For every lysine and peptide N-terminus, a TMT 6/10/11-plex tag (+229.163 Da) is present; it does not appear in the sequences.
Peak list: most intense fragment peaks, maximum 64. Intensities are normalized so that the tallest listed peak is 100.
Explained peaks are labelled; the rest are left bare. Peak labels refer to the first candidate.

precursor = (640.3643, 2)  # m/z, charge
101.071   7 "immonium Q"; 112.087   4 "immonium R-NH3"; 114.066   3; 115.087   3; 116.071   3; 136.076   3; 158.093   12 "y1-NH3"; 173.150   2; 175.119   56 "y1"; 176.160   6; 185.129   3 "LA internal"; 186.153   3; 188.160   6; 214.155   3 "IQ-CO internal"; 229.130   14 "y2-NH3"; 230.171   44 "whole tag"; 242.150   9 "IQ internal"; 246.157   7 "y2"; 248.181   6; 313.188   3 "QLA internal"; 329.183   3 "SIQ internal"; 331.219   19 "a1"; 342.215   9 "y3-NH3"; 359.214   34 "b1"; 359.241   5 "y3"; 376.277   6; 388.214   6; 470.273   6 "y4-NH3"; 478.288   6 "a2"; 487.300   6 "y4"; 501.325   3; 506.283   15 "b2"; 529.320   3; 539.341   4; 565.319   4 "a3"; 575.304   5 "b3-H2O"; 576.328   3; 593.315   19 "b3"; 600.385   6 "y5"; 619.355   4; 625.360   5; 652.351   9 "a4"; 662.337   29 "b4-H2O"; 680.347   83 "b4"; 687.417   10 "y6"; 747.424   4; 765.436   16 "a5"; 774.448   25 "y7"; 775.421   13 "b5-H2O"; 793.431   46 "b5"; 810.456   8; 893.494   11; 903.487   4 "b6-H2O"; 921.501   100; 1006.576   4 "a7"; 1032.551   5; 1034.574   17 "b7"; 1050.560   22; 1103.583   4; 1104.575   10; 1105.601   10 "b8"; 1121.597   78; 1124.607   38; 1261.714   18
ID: EFSSIQLAR
Probability correct: 99%
Mods: only the fixed ones
Elemental formula: C54[13C]4H95N14[15N]O17
Calculated mass: 1278.7135 Da
Error: +0.4 ppm
Share of listed intensity explained: 61%
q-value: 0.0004
Protein: Monofunctional C1-tetrahydrofolate synthase, mitochondrial (MTHFD1L, A0A8C0SRB2)
Species: Canis lupus
Observed mass: 1278.714 Da

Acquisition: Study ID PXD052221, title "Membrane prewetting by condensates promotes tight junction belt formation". Organism of origin: Canis lupus familiaris. The sample: strain: MDCK-II. Digested with trypsin. Instrument used: Orbitrap Fusion Lumos.